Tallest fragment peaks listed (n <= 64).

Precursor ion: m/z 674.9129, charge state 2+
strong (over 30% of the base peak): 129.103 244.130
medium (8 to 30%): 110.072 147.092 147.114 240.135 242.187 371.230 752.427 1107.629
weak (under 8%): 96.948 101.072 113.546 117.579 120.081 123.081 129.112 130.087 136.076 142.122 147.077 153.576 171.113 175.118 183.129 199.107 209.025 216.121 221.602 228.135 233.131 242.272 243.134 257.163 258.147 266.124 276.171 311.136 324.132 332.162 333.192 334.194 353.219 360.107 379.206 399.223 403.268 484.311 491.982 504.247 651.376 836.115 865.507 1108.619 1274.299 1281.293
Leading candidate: LKEIITTFKQK, probability 99%
Modified residues: none
Elemental formula: C63H109N15O17
Bonds covered: 7 of 10
Annotated peaks: imm(Q) at 101.072, imm(F) at 120.081, y1-H2O at 129.103, y1-NH3 at 130.087, y1 at 147.114, b2 at 242.187, y2-NH3 at 258.147, b3-H2O at 353.219, b3 at 371.230, y3 at 403.268, b4 at 484.311, y5 at 651.376, y6 at 752.427, y7 at 865.507, y9 at 1107.629

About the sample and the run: Sample origin: Nitrospira moscoviensis. Recorded for this sample: strain: M-1; genome: NZ_CP011801.1; material: cells; medium: NOB mineral salts medium with nitrite; setting: membrane bioreactor, steady state; extract: membrane protein fraction (DDM solubilised). Cleavage enzyme: trypsin. The measurements were made on Q Exactive.